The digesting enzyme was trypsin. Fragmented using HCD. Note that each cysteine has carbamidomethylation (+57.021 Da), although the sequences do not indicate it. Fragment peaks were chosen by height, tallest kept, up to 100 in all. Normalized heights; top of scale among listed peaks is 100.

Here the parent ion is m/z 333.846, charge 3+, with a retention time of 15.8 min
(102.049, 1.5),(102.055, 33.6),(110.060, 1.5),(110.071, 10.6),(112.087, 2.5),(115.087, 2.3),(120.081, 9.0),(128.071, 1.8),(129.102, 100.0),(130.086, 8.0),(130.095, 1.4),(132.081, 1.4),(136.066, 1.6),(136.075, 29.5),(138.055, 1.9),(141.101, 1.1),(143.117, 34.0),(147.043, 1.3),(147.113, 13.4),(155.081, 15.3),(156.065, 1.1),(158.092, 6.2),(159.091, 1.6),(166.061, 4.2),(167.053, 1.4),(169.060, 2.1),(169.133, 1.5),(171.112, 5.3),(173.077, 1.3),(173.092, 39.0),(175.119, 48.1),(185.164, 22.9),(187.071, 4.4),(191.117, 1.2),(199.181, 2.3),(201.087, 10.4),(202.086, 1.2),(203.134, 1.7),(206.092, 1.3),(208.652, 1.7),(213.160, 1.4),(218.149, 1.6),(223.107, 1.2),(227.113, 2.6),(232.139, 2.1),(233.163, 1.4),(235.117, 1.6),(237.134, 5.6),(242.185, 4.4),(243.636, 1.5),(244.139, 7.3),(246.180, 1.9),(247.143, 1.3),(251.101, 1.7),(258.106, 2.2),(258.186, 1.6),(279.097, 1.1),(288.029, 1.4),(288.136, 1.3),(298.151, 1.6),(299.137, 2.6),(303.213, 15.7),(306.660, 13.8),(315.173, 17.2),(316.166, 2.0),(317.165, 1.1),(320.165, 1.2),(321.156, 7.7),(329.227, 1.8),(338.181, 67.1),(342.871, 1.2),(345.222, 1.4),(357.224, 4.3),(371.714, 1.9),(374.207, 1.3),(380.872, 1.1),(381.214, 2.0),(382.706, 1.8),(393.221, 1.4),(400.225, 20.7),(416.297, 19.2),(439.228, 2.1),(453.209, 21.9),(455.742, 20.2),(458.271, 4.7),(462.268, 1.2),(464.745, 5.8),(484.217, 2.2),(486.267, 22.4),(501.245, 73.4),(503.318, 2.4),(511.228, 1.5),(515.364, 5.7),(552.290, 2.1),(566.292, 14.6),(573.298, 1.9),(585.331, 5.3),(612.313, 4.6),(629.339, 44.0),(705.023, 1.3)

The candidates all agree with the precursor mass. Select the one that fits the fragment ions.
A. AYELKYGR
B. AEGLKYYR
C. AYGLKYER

B - AEGLKYYR. Match counts for b and y ions: 3 for A, 10 for B and 2 for C.

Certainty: confident, 99%
Matched peaks:
102.055  imm(E)
112.087  imm(R-NH3)
136.075  imm(Y)
143.117  internal-GL-CO
158.092  y1-NH3
169.060  internal-EG-H2O
171.112  internal-GL
173.092  a2
175.119  y1
187.071  internal-EG
201.087  b2
242.185  internal-LK
258.106  b3
306.660  y4-NH3++
315.173  y4++
321.156  y2-NH3
338.181  y2
371.714  y5++
400.225  y6++
455.742  y7-H2O++
462.268  internal-GLKY
464.745  y7++
484.217  y3-NH3
501.245  y3
612.313  y4-NH3
629.339  y4